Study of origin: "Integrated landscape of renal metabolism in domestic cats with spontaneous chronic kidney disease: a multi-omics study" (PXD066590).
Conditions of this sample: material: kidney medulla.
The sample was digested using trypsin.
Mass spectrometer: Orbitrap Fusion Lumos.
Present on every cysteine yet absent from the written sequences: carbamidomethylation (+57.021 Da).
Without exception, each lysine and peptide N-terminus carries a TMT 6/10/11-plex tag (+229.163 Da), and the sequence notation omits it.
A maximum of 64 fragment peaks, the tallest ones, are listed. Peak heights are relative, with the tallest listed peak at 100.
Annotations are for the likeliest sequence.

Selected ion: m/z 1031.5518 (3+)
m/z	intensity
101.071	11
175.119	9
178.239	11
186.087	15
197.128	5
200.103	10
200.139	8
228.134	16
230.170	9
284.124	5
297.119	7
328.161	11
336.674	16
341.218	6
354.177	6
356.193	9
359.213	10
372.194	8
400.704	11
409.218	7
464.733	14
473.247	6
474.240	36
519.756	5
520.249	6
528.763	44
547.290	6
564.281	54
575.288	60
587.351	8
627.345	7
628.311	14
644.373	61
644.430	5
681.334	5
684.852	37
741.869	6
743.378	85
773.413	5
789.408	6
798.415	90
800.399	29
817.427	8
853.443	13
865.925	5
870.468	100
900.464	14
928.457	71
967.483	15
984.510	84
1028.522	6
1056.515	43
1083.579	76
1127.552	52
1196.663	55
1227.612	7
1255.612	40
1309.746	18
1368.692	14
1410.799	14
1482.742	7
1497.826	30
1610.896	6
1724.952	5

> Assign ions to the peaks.
Q immonium at 101.071, y1+ at 175.119, GQ internal at 186.087, QA internal at 200.103, LN-CO internal at 200.139, LN internal at 228.134, tag ion at 230.170, PEG internal at 284.124, QQA internal at 328.161, LNL internal at 341.218, PAGQ internal at 354.177, QLN internal at 356.193, b1+ at 359.213, b2+ at 474.240, a3+ at 547.290, b3+ at 575.288, y5+ at 587.351, y6-NH3+ at 627.345, y6+ at 644.373, b5+ at 743.378, y7+ at 773.413, b6+ at 800.399, y8-NH3+ at 853.443, y8+ at 870.468, a7+ at 900.464, b7+ at 928.457, y9-NH3+ at 967.483, y9+ at 984.510, a8+ at 1028.522, b8+ at 1056.515, y10+ at 1083.579, b9+ at 1127.552, y11+ at 1196.663, a10+ at 1227.612, b10+ at 1255.612, y12+ at 1309.746, b11+ at 1368.692, y13+ at 1410.799, b12+ at 1482.742, y14+ at 1497.826, y16+ at 1724.952

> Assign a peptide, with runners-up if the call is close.
EDTPAGQQAQLNLSTLLVNPEGPTLTR
Conf.: 0.99
Other possibilities: -

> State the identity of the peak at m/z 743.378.
The peak at m/z 743.378 belongs to b5+, i.e. the first 5 residues (EDTPA), charge 1+.

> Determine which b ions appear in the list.
b1, b2, b3, b5, b6, b7, b8, b9, b10, b11 and b12.